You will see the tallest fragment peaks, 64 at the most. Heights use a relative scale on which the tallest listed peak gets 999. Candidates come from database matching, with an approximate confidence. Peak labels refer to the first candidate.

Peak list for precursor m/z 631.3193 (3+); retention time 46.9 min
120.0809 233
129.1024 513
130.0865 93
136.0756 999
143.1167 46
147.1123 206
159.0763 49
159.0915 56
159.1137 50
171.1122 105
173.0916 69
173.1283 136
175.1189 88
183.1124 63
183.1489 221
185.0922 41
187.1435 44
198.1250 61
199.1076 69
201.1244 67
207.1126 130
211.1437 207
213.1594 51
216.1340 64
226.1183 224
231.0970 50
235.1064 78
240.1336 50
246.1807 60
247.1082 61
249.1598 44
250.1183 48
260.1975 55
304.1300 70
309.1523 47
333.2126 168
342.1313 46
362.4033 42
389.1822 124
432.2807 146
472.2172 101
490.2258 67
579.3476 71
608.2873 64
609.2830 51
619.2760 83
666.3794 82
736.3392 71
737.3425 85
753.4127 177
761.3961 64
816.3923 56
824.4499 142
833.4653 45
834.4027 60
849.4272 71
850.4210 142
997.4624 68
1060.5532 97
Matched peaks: 120.0809 immonium F, 129.1024 y1-H2O, 130.0865 y1-NH3, 136.0756 immonium Y, 147.1123 y1, 159.0763 internal-AS, 198.1250 b2-H2O, 199.1076 b2-NH3, 207.1126 internal-YA-CO, 216.1340 b2, 226.1183 internal-PQ, 231.0970 internal-TE, 235.1064 internal-YA, 246.1807 y2, 333.2126 y3, 389.1822 internal-PQY, 432.2807 y4, 490.2258 b8-H2O²⁺, 579.3476 y5, 666.3794 y6, 753.4127 y7, 816.3923 b7-H2O, 824.4499 y8, 834.4027 b7, 997.4624 b8
Peptide call: SKPQYTEYAASSFVSVK [near certain]
Modified residues: none
Theoretical neutral mass: 1890.9363 Da
Matched intensity: 61%
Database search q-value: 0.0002
Neutral mass: 1890.936 Da

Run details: Sample conditions: material: conidial surface peptides (trypsin shaving); medium: potato dextrose agar. Cleaved with trypsin. Acquisition was done on Q Exactive HF.